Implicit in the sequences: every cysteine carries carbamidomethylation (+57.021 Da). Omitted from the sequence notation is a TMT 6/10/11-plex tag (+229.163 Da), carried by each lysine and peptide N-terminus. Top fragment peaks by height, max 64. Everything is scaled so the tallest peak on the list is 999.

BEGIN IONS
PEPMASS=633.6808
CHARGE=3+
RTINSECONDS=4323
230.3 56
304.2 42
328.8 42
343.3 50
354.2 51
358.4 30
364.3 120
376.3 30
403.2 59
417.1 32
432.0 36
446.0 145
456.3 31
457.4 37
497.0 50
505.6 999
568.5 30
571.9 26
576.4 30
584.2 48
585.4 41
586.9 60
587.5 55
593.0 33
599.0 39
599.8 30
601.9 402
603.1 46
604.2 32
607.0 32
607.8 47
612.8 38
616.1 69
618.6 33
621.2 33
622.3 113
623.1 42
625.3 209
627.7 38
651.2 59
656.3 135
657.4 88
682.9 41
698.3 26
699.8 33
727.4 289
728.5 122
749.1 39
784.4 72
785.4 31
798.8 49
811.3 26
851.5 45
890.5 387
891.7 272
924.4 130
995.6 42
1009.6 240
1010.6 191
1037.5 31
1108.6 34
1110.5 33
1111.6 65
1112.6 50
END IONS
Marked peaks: 505.6 = y9²⁺, 890.5 = b6, 727.4 = b5, 891.7 = b6 isotope, 1009.6 = y9, 1010.6 = y9 isotope, 446.0 = b6²⁺, 656.3 = y6 or b4, 728.5 = b5 isotope, 364.3 = b5²⁺, 622.3 = y11²⁺ or b9²⁺, 784.4 = y7, 586.9 = y10²⁺, 403.2 = y3, 304.2 = y2, 785.4 = y7 isotope
Peptide: QVAQAYPQQGPVVER (prob. 99%)
Chemical formula: C81[13C]4H136N23[15N]O25; Theoretical neutral mass: 1898.0213 Da; Mass error: -0.4 ppm; Share of listed intensity explained: 56%; Protein: Divalent Anion:Na+ Symporter (PAPYR_5273, A0ABQ8UK20); Species: Paratrimastix pyriformis; Neutral mass: 1898.021 Da

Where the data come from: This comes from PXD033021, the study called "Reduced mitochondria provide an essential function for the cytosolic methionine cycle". The biological source of the sample is Paratrimastix pyriformis. Sample details: material: cells; tmt channels: differential centrifugation subcellular fractions (LOPIT). Digested with trypsin. Setup: Orbitrap Fusion, CID. Low-resolution MS/MS; allow 0.5 m/z on fragment masses.